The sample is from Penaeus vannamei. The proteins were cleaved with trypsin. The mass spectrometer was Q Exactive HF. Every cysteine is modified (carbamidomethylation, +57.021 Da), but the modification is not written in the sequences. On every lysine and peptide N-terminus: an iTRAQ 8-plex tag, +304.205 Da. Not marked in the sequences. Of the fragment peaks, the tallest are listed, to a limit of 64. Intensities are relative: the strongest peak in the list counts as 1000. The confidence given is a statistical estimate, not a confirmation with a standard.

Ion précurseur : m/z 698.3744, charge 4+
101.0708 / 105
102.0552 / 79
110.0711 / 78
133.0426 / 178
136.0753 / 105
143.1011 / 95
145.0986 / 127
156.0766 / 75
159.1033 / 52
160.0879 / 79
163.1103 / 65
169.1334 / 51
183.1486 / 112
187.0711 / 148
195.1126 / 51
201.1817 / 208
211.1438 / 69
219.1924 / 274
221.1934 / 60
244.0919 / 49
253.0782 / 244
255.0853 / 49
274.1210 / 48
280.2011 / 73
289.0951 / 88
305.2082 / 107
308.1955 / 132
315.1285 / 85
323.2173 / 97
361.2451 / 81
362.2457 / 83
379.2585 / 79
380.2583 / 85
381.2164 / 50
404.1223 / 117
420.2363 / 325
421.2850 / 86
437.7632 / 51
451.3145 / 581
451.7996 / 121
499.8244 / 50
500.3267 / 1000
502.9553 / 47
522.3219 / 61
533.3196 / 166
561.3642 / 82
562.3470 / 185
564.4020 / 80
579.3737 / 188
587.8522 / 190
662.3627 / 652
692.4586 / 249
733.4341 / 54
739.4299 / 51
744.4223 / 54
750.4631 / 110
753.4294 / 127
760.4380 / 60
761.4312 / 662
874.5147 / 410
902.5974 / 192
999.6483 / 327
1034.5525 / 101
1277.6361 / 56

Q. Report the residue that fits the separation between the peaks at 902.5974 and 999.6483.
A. Peak-to-peak difference 97.0509; matches proline (P), residue mass 97.0528.

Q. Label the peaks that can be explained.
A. y1 at 451.3145, y2 at 579.3737, y3 at 692.4586, y5 at 902.5974, y5++ at 451.7996, y6 at 999.6483, y6++ at 500.3267, b1 at 420.2363, b2 at 533.3196, b3 at 662.3627, b4 at 761.4312, b5 at 874.5147, b6 at 1034.5525, b8 at 1277.6361, y2-H2O at 561.3642, y2-NH3 at 562.3470, a4 at 733.4341, internal PI-CO at 183.1486, internal EG at 187.0711, internal PP at 195.1126, internal PI at 211.1438, internal QD at 244.0919, internal LC at 274.1210, internal CQ at 289.0951, internal PPI at 308.1955, internal GEQ at 315.1285, internal CQD at 404.1223, imm(Q) at 101.0708, imm(E) at 102.0552, imm(C(cam)) at 133.0426

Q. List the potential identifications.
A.
* DIEVLCQDEGEQAPPIIQK - very strong

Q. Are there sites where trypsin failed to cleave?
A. There are none.

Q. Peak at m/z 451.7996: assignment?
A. The peak at m/z 451.7996 comes from y5++, that is, the last 5 residues (PIIQK), charge 2+.

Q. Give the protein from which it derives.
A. Microtubule-associated protein RP/EB family member 3 (C7M84_009833, A0A3R7QM52), residues 218 to 236.

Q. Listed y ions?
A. y1, y2, y3, y5 and y6.